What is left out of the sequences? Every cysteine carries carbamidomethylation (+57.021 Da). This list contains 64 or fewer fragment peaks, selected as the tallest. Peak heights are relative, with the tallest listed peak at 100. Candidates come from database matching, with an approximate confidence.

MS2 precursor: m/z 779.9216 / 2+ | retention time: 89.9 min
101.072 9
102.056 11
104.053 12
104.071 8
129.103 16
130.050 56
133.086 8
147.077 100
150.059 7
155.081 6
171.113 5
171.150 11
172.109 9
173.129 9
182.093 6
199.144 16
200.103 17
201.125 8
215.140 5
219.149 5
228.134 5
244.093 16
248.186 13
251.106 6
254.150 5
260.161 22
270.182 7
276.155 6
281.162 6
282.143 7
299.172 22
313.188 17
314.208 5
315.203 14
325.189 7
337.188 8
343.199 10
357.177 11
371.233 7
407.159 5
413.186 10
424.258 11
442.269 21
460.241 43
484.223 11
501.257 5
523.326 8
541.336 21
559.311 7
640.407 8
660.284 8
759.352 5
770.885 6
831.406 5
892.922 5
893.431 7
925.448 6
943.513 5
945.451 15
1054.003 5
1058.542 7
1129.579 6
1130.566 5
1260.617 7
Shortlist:
- VVATAVVSDTINEIQ [secure]
PTMs: none; Calculated mass: 1557.8250 Da; Precursor error: +2.3 ppm; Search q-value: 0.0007; Specificity: one end was not made by the enzyme; Order taken from the database: S8-T10, I11-E13
Peak annotations:
101.072 9 Imm-Q
102.056 11 Imm-E
104.053 12 unassigned
104.071 8 unassigned
129.103 16 unassigned
130.050 56 y1-NH3
133.086 8 unassigned
147.077 100 y1
150.059 7 unassigned
155.081 6 unassigned
171.113 5 unassigned
171.150 11 a2
172.109 9 unassigned
173.129 9 unassigned
182.093 6 unassigned
199.144 16 b2
200.103 17 unassigned
201.125 8 unassigned
215.140 5 unassigned
219.149 5 unassigned
228.134 5 unassigned
244.093 16 unassigned
248.186 13 unassigned
251.106 6 unassigned
254.150 5 unassigned
260.161 22 y2
270.182 7 b3
276.155 6 unassigned
281.162 6 unassigned
282.143 7 unassigned
299.172 22 unassigned
313.188 17 unassigned
314.208 5 unassigned
315.203 14 unassigned
325.189 7 unassigned
337.188 8 unassigned
343.199 10 internal-VATA
357.177 11 internal-INE
371.233 7 b4
407.159 5 unassigned
413.186 10 unassigned
424.258 11 b5-H2O
442.269 21 b5
460.241 43 unassigned
484.223 11 unassigned
501.257 5 unassigned
523.326 8 b6-H2O
541.336 21 b6
559.311 7 unassigned
640.407 8 b7
660.284 8 unassigned
759.352 5 unassigned
770.885 6 unassigned
831.406 5 unassigned
892.922 5 unassigned
893.431 7 unassigned
925.448 6 unassigned
943.513 5 b10
945.451 15 unassigned
1054.003 5 unassigned
1058.542 7 unassigned
1129.579 6 unassigned
1130.566 5 unassigned
1260.617 7 unassigned

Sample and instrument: Taxonomy: Marchantia polymorpha. Digestion of the proteins employed trypsin. These are HCD spectra acquired on Q Exactive.